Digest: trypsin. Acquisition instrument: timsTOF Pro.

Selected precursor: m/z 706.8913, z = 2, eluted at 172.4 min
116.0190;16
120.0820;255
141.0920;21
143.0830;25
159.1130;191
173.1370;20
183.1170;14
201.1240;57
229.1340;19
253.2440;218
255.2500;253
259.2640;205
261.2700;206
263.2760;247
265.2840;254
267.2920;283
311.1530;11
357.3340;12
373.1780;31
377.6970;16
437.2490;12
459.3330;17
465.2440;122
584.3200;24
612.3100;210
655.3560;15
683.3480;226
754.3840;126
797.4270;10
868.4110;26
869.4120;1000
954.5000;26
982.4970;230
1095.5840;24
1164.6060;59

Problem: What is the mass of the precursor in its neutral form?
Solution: 1411.768 Da, the result of (m/z minus 1.00728) times 2.

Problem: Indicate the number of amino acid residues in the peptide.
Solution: Residues: 10.

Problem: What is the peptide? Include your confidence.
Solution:
* [TMTpro]-C[Carbamidomethyl]FAADIISVL (99%)

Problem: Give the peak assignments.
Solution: b1 +[TMTpro]-C[Carbamidomethyl] 465.2440; b2 +F 612.3100; b3 +A 683.3480; b4 +A 754.3840; b5 +D 869.4120; b6 +I 982.4970; b7 +I 1095.5840; b8-H2O 1164.6060; a1 437.2490; a2 584.3200; a3 655.3560; a6 954.5000; internal IS 201.1240; Imm-F 120.0820

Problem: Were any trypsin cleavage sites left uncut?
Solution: No missed sites.